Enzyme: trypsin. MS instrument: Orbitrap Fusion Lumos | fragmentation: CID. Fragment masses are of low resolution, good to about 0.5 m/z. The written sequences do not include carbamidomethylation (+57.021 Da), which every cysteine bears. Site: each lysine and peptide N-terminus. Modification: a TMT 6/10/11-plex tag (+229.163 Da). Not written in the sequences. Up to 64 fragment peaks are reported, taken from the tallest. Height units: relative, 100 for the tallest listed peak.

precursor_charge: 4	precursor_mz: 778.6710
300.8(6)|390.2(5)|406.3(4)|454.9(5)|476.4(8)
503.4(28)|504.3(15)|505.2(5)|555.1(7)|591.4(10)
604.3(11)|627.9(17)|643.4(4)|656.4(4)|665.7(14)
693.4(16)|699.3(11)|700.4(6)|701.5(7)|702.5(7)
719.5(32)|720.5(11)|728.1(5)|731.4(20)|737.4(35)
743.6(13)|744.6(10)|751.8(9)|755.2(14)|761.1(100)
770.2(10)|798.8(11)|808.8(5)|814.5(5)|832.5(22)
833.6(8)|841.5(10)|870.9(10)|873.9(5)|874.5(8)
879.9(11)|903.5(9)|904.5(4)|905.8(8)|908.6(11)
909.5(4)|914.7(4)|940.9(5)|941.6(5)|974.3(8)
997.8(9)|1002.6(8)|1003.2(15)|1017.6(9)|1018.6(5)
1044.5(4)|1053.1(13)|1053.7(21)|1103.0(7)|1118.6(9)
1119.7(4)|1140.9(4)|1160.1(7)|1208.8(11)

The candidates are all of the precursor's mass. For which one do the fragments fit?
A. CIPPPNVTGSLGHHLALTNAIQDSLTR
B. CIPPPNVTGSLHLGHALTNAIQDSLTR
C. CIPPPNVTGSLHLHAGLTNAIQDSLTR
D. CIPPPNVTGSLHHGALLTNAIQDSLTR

Candidate B, CIPPPNVTGSLHLGHALTNAIQDSLTR.

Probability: 99%
Peak identities: 390.2 -> b1, 476.4 -> y4, 503.4 -> b2, 591.4 -> y5, 604.3 -> b15^3, 627.9 -> b16^3, 665.7 -> b17^3, 699.3 -> b18^3, 701.5 -> y6-H2O, 719.5 -> y6, 737.4 -> b19^3, 761.1 -> b20^3, 798.8 -> b21^3, 808.8 -> b13^2, 814.5 -> y7-H2O, 832.5 -> y7, 833.6 -> y7+i, 841.5 -> b22^3, 870.9 -> y25^3, 879.9 -> b23^3, 903.5 -> y8, 904.5 -> y8+i, 905.8 -> b15^2, 997.8 -> b17^2, 1002.6 -> y19^2, 1017.6 -> y9, 1018.6 -> y9+i, 1053.1 -> y20^2, 1118.6 -> y10, 1119.7 -> y10+i, 1140.9 -> b20^2